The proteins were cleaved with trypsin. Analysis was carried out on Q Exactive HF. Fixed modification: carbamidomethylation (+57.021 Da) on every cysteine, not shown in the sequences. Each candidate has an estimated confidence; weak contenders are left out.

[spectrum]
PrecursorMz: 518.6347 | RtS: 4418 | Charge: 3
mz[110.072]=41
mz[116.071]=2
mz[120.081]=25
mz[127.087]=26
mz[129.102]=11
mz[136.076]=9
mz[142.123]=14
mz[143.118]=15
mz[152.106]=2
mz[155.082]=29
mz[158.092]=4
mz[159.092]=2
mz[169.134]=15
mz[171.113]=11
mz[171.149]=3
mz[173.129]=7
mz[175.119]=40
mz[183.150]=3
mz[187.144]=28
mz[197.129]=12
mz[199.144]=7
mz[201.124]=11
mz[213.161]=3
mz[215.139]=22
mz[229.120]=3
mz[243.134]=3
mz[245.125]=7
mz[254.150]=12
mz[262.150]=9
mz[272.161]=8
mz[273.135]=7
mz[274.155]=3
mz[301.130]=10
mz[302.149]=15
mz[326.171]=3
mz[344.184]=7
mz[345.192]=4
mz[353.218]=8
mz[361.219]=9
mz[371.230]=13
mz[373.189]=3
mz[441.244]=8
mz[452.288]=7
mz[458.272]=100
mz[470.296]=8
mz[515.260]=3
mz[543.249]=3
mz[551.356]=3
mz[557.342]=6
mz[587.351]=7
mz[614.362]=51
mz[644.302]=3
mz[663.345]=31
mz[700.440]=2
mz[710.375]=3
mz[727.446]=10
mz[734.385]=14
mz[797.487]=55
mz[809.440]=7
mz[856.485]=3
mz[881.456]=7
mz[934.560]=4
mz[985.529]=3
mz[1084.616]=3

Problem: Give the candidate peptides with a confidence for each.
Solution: VATVVVEELGVPVSR, near certain, 99%

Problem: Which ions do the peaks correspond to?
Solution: 143.118 is a(2) | 158.092 is y(1)-NH3 | 169.134 is int. VP-CO | 171.113 is b(2) | 171.149 is int. VV-CO | 173.129 is int. TV-CO | 175.119 is y(1) | 197.129 is int. VP | 199.144 is int. VV | 201.124 is int. TV | 215.139 is int. EL-CO | 229.120 is int. VE | 243.134 is int. EL | 245.125 is y(2)-NH3 | 254.150 is b(3)-H2O | 262.150 is y(2) | 272.161 is b(3) | 353.218 is b(4)-H2O | 361.219 is y(3) | 371.230 is b(4) | 441.244 is y(4)-NH3 | 452.288 is b(5)-H2O | 458.272 is y(4) | 470.296 is b(5) | 551.356 is b(6)-H2O | 557.342 is y(5) | 614.362 is y(6) | 727.446 is y(7) | 809.440 is b(8)-H2O | 856.485 is y(8) | 985.529 is y(9)

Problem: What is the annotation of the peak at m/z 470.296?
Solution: The peak at m/z 470.296 is assigned to b(5), which represents the first 5 residues (VATVV), charge 1+.

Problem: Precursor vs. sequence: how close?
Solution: Error in ppm: -0.1 (calculated m/z 518.6348).

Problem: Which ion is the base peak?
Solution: m/z: 458.272 | Ion: y(4) | Description: the last 4 residues (PVSR), charge 1+